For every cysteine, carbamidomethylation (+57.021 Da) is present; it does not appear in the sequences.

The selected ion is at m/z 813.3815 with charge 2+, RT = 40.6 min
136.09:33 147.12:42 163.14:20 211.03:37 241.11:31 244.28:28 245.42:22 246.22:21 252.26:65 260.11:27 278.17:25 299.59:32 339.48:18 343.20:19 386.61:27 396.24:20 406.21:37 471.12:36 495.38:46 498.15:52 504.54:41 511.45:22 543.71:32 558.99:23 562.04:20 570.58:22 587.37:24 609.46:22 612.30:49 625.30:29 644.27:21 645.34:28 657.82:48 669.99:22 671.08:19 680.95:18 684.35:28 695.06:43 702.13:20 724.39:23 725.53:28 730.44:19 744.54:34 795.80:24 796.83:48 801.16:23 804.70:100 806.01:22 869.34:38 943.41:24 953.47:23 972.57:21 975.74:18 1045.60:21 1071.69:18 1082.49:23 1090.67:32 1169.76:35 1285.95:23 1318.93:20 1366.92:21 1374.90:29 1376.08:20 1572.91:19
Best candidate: NHGEVDHLDGEYIK 90%
Elemental formula: C70H104N20O25
Monoisotopic mass: 1624.7481 Da
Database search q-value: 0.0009
Source protein: DUF2171 domain-containing protein (DR_1348, Q9RUN6)
Residues: 19-32
Organism: Deinococcus radiodurans
Residues whose order the peaks leave open: N1-H2, G3-L8, G10-Y12
Peak labels: 136.09 = immonium Y | 147.12 = y1 | 252.26 = b2 | 260.11 = y2 | 609.46 = y5 | 724.39 = y6 | 804.70 = p-H2O++ | 1071.69 = y9-H2O | 1366.92 = b12 | 1374.90 = y12 | 1376.08 = y12 isotope

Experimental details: Digestion of the proteins employed trypsin. For these spectra the fragmentation method was HCD. Fragments were measured at unit resolution, so match them within 0.5 m/z.